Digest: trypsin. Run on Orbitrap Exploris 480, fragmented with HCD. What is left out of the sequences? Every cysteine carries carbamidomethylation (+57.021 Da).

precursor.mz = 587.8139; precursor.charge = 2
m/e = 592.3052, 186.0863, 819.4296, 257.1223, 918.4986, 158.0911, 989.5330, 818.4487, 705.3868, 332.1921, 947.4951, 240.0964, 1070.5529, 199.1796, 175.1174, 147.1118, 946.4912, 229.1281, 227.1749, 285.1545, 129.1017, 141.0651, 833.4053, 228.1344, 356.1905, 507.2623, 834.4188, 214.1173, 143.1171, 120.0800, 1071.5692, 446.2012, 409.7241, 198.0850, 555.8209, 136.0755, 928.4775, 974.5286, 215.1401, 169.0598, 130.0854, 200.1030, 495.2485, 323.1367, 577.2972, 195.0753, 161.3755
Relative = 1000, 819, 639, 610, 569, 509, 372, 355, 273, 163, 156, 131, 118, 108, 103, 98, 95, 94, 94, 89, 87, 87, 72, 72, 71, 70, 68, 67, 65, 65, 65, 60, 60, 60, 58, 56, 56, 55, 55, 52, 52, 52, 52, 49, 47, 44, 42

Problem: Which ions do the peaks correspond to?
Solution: 592.3052 y6; 186.0863 b2; 819.4296 y8; 257.1223 b3; 918.4986 y9; 158.0911 a2; 989.5330 y10; 705.3868 y7; 332.1921 y4; 240.0964 b3-NH3; 147.1118 y1; 229.1281 a3; 285.1545 int AVN; 129.1017 y1-H2O; 228.1344 int NL; 356.1905 b4; 214.1173 int VN; 446.2012 int PYGGA; 136.0755 Y immonium; 169.0598 b2-NH3; 130.0854 y1-NH3; 495.2485 y5

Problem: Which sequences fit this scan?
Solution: NAAVNLPYGGAK
Match confidence: 99%

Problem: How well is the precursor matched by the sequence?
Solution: Theoretical m/z = 587.8144, thus error = -0.8 ppm.

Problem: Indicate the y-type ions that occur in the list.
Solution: y1, y4, y5, y6, y7, y8, y9 and y10.

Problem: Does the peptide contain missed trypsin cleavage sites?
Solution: No missed sites.